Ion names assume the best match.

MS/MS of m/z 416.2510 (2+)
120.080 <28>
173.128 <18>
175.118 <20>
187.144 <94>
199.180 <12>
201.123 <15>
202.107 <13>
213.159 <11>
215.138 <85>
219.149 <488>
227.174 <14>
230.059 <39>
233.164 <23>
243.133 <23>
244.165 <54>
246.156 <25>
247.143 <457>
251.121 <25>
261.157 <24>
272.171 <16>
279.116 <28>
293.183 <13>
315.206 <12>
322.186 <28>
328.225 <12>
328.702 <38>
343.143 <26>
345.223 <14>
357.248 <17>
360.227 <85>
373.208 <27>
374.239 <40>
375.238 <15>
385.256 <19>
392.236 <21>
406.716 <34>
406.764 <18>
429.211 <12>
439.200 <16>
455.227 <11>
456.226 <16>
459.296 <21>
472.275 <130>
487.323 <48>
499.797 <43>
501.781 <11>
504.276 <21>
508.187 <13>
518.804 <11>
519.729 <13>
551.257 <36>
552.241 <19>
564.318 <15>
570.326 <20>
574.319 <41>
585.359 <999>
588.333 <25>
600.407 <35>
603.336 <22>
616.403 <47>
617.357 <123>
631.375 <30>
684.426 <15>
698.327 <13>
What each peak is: 244.165 y2, 373.208 y3, 472.275 y4, 585.359 y5, 293.183 y5²⁺, 684.426 y6, 247.143 b2, 360.227 b3, 459.296 b4, 588.333 b5, 570.326 b5-H2O, 219.149 a2, 213.159 VL internal, 120.080 immonium F
Match: FVLVEPK 95%
Modifications: none
Molecular formula: C41H66N8O10
Intensity explained: 64%

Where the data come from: The proteins underwent trypsin digestion. Mass spectrometer LTQ Orbitrap Velos, fragmentation CID.